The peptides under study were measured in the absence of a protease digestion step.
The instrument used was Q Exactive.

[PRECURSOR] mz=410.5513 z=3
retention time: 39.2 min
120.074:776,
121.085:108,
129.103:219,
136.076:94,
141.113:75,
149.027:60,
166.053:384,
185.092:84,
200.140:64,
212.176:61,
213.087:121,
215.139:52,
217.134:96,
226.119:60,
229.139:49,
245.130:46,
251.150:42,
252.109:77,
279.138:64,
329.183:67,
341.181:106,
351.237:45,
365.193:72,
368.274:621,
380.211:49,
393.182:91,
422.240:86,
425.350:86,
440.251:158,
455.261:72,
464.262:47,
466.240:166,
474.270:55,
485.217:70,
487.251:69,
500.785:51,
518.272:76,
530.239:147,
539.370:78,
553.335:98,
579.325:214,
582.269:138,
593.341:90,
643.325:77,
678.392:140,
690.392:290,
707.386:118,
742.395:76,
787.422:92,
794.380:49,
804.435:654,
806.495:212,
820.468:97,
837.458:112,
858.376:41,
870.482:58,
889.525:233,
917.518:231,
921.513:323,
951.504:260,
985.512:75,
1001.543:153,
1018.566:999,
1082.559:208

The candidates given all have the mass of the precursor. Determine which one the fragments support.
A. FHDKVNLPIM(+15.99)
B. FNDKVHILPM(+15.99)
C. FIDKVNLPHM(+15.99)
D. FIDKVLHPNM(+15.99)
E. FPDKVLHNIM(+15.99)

(E)
Matches among the b and y ions: 4 for A, 2 for B, 3 for C, 2 for D and 12 for E.

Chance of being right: 99%
Interpreted peaks:
- 166.053: y1
- 215.139: y2-CH4SO
- 217.134: a2
- 245.130: b2
- 279.138: y2
- 329.183: y3-CH4SO
- 393.182: y3
- 466.240: y4-CH4SO
- 530.239: y4
- 579.325: y5-CH4SO
- 643.325: y5
- 678.392: y6-CH4SO
- 742.395: y6
- 837.458: b7
- 870.482: y7
- 921.513: y8-CH4SO
- 951.504: b8
- 985.512: y8
- 1018.566: y9-CH4SO
- 1082.559: y9